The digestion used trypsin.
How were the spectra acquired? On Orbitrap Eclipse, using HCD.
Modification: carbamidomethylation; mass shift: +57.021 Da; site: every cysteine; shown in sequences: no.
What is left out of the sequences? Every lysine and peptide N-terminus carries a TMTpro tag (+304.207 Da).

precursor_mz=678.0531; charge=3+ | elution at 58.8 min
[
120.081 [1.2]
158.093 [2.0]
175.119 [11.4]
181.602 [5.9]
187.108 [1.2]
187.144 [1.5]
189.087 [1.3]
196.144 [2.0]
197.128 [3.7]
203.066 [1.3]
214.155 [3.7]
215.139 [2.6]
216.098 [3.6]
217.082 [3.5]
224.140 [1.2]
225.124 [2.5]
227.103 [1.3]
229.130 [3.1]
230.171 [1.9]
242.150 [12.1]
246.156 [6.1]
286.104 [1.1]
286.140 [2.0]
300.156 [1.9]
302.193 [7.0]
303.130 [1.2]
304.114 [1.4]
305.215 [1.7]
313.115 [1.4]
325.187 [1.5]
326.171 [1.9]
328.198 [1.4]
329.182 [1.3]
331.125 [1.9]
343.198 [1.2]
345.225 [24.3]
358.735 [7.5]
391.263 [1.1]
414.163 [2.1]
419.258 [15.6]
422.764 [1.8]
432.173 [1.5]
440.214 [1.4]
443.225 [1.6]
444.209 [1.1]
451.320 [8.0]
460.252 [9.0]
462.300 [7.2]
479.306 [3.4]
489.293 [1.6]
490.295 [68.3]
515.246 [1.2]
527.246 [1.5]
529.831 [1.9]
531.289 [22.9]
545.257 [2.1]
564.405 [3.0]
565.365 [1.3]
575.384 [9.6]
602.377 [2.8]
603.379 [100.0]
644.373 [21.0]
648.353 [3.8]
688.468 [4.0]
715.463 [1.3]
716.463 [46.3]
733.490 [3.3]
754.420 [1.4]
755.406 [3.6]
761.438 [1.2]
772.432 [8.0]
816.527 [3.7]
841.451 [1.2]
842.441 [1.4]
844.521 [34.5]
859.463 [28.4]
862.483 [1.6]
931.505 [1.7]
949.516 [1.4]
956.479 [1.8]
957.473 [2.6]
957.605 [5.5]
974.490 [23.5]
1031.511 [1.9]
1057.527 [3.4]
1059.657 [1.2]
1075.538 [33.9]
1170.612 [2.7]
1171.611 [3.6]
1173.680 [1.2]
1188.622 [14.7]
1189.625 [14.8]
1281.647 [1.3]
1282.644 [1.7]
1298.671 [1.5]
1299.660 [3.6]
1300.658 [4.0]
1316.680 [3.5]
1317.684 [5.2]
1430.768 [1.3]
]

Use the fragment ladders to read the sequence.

The neutral mass calculated from the precursor m/z 678.0531 and charge 3+ is 2031.137 Da.

y ions read from the C-terminal end; the starting point is water plus a proton (19.018):
y1 175.119: +156.101 = R
y2 246.156: +71.037 = A
y3 345.225: +99.069 = V
y4 460.252: +115.027 = D
y5 531.289: +71.037 = A
y6 644.373: +113.084 = L/I
y7 772.432: +128.059 = Q
y8 859.463: +87.031 = S
y9 974.490: +115.027 = D
y10 1075.538: +101.048 = T
y11 1188.622: +113.084 = L/I
y12 1316.680: +128.058 = Q
Intact peptide (MH+) less the final y ion: 715.46 = a gap that this step does not resolve

With a proton (1.007) as the starting point, the b ladder from the N-terminus reads:
b1 419.258: +418.251 = N with the terminal +304.21
b2 490.295: +71.037 = A
b3 603.379: +113.084 = L/I
b4 716.463: +113.084 = L/I
b5 844.521: +128.058 = Q
b6 957.605: +113.084 = L/I
b8 1173.680: +216.075 = a gap that could be D + T, or E + S

The peptide NALLQLTDSQIADVAR is the match, with a theoretical mass of 2031.129 Da. These steps cannot tell L from I.

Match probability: 99%
Explained peaks:
  175.119 y1
  246.156 y2
  345.225 y3
  460.252 y4
  531.289 y5
  644.373 y6
  772.432 y7
  859.463 y8
  974.490 y9
  1075.538 y10
  1188.622 y11
  1316.680 y12
  419.258 b1
  490.295 b2
  603.379 b3
  716.463 b4
  844.521 b5
  957.605 b6
  1173.680 b8
  158.093 y1-17
  229.130 y2-17
  328.198 y3-17
  443.225 y4-17
  754.420 y7-18
  755.406 y7-17
  841.451 y8-18
  842.441 y8-17
  956.479 y9-18
  957.473 y9-17
  1057.527 y10-18
  1170.612 y11-18
  1298.671 y12-18
  1299.660 y12-17
  391.263 a1
  462.300 a2
  575.384 a3
  688.468 a4
  816.527 a5
  187.144 internal LT-28
  189.087 internal TD-28
  197.128 internal LT-18
  203.066 internal DS
  214.155 internal LQ-28
  215.139 internal LT
  216.098 internal SQ
  217.082 internal TD
  242.150 internal LQ
  286.104 internal TDS-18
  286.140 internal ADV
  300.156 internal IAD
  304.114 internal TDS
  313.115 internal DSQ-18
  325.187 internal QLT-18
  329.182 internal SQI
  331.125 internal DSQ
  343.198 internal QLT
  432.173 internal TDSQ
  444.209 internal DSQI
  305.215 intact tag
  1171.611 y11-18 iso1
  1189.625 y11 iso1
  1300.658 y12-17 iso1
  1317.684 y12 iso1